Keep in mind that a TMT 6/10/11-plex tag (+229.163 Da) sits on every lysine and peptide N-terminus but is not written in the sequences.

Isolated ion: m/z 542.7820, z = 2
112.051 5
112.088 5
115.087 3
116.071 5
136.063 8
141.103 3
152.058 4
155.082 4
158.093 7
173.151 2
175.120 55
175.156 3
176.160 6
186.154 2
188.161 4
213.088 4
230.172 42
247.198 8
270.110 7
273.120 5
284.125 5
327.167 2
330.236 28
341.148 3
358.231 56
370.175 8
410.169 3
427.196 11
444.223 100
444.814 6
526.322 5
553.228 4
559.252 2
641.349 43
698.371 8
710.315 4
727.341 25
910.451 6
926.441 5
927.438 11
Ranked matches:
  QPADGPDR - strong, 90%
PTMs: only the fixed ones
Monoisotopic mass: 1083.5512 Da
Error: -1.6 ppm
Observed mass: 1083.549 Da
Residues the ladder does not order: P2-A3, P6-D7
Interpreted peaks: 112.088 [imm. R-NH3]; 155.082 [GP internal]; 158.093 [y1-NH3+]; 175.120 [y1+]; 213.088 [PD internal]; 230.172 [cleaved tag]; 270.110 [DGP internal]; 273.120 [y2-NH3+]; 284.125 [PAD internal]; 330.236 [a1+]; 341.148 [PADG internal]; 358.231 [b1+]; 370.175 [y3-NH3+]; 427.196 [y4-NH3+]; 444.223 [y4+]; 526.322 [b3+]; 553.228 [PADGPD internal]; 559.252 [y5+]; 641.349 [b4+]; 698.371 [b5+]; 710.315 [y7-NH3+]; 727.341 [y7+]; 910.451 [b7+]

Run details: A single TMT-labelled proteomics run of an Erwinia sample, apparently testing acquisition settings (Top10 HCD, isolation width 2, stepped collision energy 45, 60 min gradient). Cleavage enzyme: trypsin. Ions fragmented via HCD.